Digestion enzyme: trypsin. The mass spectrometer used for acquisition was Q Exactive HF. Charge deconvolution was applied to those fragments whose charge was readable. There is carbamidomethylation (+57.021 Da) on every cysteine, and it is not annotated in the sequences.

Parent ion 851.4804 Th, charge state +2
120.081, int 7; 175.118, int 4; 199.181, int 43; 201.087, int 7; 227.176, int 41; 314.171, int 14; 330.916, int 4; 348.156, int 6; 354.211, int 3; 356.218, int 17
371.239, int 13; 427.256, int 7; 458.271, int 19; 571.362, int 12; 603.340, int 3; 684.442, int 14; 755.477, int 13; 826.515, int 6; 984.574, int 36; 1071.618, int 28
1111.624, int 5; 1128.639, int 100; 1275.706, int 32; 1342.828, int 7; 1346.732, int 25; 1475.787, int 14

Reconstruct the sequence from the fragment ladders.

Charge 2+ and m/z 851.4804 put the neutral mass of the precursor at 1700.946 Da.

Reading the y ions from the C-terminus, with water plus a proton (19.018) as the start:
y1 175.118: +156.100 = R
y3 371.239: +196.121 = a gap, perhaps P + V
y4 458.271: +87.032 = S
y5 571.362: +113.091 = L/I
y6 684.442: +113.080 = L/I
y7 755.477: +71.035 = A
y8 826.515: +71.038 = A
y? 1071.618: +245.103 = a gap, perhaps M + N
y? 1128.639: +57.021 = G
y? 1275.706: +147.067 = F
y? 1346.732: +71.026 = A
y? 1475.787: +129.055 = E
Final y -> MH+: 226.17 = a mass that would fit L/I + L/I

The b ions, taken from the N-terminus, build up from a proton (1.007):
b2 227.176: +226.169 = a mass that would fit L/I + L/I
b3 356.218: +129.042 = E
b4 427.256: +71.038 = A

Reading, N- to C-terminus: [gap 226.169]EAFG[gap 245.103]AALLS[gap 196.121]R (unresolved stretches are given as masses). Leu and Ile weigh the same, so both are written L.

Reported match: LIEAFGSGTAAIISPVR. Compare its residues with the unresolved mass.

226.169 = LI (calculated 226.168)
245.103 = SGT (calculated 245.101)
196.121 = PV (calculated 196.121)
Whole peptide: calculated 1700.946 Da, measured 1700.946.

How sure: secure
Peak assignments:
F immonium 120.081
y1 175.118
a2 199.181
internal EA 201.087
b2 227.176
internal IEA 314.171
internal EAF 348.156
y3-NH3 354.211
b3 356.218
y3 371.239
b4 427.256
y4 458.271
y5 571.362
y6 684.442
y7 755.477
y8 826.515
y11 1071.618
y12 1128.639
y13 1275.706
y14 1346.732
y15 1475.787